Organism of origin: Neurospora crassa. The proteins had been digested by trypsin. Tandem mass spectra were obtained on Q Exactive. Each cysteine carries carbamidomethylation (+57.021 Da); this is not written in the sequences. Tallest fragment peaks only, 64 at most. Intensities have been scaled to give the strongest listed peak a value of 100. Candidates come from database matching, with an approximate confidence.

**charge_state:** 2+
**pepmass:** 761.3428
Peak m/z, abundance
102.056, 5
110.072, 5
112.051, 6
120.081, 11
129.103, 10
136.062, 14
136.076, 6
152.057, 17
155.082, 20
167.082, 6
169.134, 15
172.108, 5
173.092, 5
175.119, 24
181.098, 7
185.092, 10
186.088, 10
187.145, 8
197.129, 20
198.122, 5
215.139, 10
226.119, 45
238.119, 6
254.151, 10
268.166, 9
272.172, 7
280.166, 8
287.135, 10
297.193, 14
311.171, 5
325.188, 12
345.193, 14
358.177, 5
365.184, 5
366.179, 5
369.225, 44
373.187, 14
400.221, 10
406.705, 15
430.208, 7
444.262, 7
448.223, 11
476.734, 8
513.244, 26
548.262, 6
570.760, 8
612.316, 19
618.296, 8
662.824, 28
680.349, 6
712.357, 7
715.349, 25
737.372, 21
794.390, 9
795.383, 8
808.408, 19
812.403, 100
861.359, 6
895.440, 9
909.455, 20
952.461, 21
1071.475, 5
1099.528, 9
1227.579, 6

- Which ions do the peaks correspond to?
  y1 +R = 175.119, y8 = 618.296, y9 +P = 715.349, y9 2+ = 358.177, y10 +P = 812.403, y10 2+ = 406.705, b2 +VP = 197.129, b3 +G = 254.151, b4 +A = 325.188, y4-NH3 = 373.187, y5-NH3 = 430.208, y10-H2O = 794.390, y10-NH3 = 795.383, y11-H3PO4 = 895.440, y11-H3PO4 2+ = 448.223, y12-H3PO4 = 952.461, y12-H3PO4 2+ = 476.734, y13-H3PO4 = 1099.528, y15-H3PO4 = 1227.579, y16-H3PO4 2+ = 662.824, b7-H3PO4 = 612.316, a2 = 169.134, a4 = 297.193, precursor-H3PO4 2+ = 712.357, int. PG = 155.082, int. PGA = 226.119, int. PPGGG = 366.179, imm(F) = 120.081

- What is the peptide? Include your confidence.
  VPGAFGT(ph)PPGGGGGGTR (confident)

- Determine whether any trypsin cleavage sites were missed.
  No site was missed.

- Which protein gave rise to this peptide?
  Sec39 domain-containing protein (NCU01361, Q7RUD6), residues 843 to 859.

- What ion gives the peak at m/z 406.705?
  The ion y10 2+ gives the peak at m/z 406.705; it corresponds to the last 10 residues (PPGGGGGGTR), charge 2+.